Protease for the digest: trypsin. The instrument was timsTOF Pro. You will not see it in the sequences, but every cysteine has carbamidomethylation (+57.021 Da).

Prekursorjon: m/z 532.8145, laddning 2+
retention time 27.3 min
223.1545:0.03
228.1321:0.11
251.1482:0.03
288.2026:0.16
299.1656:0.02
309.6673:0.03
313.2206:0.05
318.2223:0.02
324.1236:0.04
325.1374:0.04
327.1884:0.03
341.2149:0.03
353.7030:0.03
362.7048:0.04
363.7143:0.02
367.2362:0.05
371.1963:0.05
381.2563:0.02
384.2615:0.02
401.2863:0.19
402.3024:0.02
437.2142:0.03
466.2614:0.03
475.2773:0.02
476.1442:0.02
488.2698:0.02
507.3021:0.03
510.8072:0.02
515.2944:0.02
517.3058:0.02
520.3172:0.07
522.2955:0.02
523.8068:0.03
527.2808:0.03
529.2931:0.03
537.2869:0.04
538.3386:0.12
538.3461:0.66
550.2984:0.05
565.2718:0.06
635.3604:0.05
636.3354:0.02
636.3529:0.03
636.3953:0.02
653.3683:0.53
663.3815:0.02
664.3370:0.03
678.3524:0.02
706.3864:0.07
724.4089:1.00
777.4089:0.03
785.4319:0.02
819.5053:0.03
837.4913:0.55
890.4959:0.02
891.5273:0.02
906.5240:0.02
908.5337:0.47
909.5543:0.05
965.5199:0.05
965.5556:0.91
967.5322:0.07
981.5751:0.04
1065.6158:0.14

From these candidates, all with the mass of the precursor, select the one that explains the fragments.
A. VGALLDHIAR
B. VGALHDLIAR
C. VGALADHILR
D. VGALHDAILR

Answer: C (VGALADHILR).

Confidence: firm
Ion assignments: 724.41 y6, 965.56 y9, 538.35 y4, 837.49 y7, 653.37 y5, 908.53 y8, 401.29 y3, 288.20 y2, 228.13 b3, 706.39 y6-H2O, 313.22 a4, 635.36 y5-H2O, 362.70 y6²⁺, 223.15 int(HI-CO), 341.21 b4, 353.70 y6-H2O²⁺, 527.28 b6, 437.21 int(LADH), 327.19 y5²⁺, 664.34 b7, 636.35 y5-NH3, 523.81 p-H2O²⁺, 251.15 int(HI), 890.50 b9, 384.26 y3-NH3